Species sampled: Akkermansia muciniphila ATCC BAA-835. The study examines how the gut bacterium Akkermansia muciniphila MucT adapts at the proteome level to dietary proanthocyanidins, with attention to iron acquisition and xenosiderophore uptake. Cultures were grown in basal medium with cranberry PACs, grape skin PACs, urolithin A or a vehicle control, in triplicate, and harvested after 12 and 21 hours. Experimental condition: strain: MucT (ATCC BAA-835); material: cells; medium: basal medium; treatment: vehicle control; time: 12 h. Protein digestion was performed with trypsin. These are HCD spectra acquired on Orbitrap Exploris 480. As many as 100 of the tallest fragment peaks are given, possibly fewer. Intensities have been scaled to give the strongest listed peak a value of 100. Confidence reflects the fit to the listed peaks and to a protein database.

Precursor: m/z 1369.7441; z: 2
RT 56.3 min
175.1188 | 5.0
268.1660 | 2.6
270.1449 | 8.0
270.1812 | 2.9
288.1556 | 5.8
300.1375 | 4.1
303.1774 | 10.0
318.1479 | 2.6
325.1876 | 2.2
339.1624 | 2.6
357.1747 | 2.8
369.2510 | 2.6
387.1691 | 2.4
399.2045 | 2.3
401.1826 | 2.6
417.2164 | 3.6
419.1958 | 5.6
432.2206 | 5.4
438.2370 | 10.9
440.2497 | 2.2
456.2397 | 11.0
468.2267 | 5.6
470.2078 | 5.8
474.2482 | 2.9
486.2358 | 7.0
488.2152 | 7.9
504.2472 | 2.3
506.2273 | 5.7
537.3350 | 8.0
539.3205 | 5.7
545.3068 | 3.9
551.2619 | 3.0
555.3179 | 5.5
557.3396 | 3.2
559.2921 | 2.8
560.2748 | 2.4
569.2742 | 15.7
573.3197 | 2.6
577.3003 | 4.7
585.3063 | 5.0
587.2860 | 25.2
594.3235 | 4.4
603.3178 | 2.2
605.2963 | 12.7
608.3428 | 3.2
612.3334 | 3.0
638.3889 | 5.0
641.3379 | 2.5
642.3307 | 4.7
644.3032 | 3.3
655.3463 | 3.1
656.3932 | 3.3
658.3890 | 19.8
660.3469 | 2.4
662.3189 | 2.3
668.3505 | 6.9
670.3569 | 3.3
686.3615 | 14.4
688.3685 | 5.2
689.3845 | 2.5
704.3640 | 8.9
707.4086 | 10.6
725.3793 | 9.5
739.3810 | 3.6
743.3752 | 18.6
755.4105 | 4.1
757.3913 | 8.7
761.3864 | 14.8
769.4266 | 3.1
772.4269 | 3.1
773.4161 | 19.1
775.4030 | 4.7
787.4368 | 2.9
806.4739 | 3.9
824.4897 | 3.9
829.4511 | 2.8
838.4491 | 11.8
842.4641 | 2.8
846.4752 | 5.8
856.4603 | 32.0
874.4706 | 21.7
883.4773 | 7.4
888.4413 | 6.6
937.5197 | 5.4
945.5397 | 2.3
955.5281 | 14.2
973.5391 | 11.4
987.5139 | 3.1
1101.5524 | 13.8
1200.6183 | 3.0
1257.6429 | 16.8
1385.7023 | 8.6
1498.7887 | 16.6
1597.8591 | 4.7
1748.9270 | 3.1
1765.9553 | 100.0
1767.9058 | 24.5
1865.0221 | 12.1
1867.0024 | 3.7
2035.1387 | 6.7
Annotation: y1 = 175.1188, y3 = 303.1774, y4 = 432.2206, y5 = 545.3068, y6 = 658.3890, y7 = 773.4161, y8 = 888.4413, y9 = 987.5139, y10 = 1101.5524, y11 = 1200.6183, y12 = 1257.6429, y13 = 1385.7023, y14 = 1498.7887, y15 = 1597.8591, y17 = 1765.9553, y17²⁺ = 883.4773, y18 = 1865.0221, b3 = 288.1556, b4 = 419.1958, b5 = 506.2273, b6 = 605.2963, b7 = 704.3640, b8 = 761.3864, b9 = 874.4706, b10 = 973.5391, y7-H2O = 755.4105, y17-NH3 = 1748.9270, b3-H2O = 270.1449, b4-H2O = 401.1826, b5-H2O = 488.2152, b6-H2O = 587.2860, b8-H2O = 743.3752, b9-H2O = 856.4603, b10-H2O = 955.5281, a6 = 577.3003, a9 = 846.4752, a10 = 945.5397, internal VPA = 268.1660, internal VGL = 270.1812, internal SVM-H2O = 300.1375, internal SVM = 318.1479, internal VVGL = 369.2510, internal VMSV = 417.2164
Best match: TSVMSVVGLVPAVLQGVNVDDLLEGAR (99%)
PTMs: none
Theoretical neutral mass: 2737.4684 Da
Matched intensity: 62%
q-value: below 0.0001
Protein match: Glucose-6-phosphate isomerase (pgi, B2UNS2)
Precursor neutral mass: 2737.474 Da